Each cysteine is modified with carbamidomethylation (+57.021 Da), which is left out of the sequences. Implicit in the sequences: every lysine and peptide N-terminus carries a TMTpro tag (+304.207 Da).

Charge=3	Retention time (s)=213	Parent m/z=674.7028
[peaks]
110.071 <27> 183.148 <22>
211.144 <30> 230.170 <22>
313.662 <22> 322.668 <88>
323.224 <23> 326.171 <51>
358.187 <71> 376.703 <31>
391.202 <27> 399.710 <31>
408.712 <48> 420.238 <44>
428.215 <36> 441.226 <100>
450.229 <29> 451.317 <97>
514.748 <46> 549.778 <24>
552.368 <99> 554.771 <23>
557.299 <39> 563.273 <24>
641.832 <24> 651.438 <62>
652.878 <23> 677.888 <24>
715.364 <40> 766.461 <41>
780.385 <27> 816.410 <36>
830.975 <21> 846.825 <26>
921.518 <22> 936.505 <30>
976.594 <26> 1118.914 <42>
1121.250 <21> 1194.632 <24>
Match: DHSATTEPLDVTK, very strong
Molecular formula: C75[13C]14H146N18[15N]4O30
Theoretical neutral mass: 2021.0926 Da
Precursor error: -3.0 ppm
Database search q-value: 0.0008
Protein match: Tau-tubulin kinase 2 (TTBK2, Q6IQ55)
Position in protein: 815-827
Measured neutral mass: 2021.087 Da
Residues whose order the peaks leave open: T6-E7, P8-L9
Annotated peaks:
  552.37 y2
  451.32 y1
  322.67 b3++
  358.19 b4++
  651.44 y3
  326.17 int(PLD)
  408.71 b5++
  514.75 b7-H2O++
  420.24 b1
  766.46 y4
  715.36 b4
  557.30 b2
  816.41 b5
  399.71 b5-H2O++
  211.14 int(PL)
  450.23 b6-H2O++
  110.07 immonium H
  976.59 y6
  563.27 b8-H2O++
  183.15 int(PL-CO)
  313.66 b3-H2O++

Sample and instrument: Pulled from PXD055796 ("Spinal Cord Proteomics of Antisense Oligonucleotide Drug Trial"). Sample species: Homo sapiens. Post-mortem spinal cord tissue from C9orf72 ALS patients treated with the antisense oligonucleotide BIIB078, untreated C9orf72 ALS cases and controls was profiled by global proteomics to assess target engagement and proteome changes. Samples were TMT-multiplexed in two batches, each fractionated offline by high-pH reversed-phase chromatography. The digest was prepared with trypsin. These are HCD spectra acquired on Orbitrap Astral.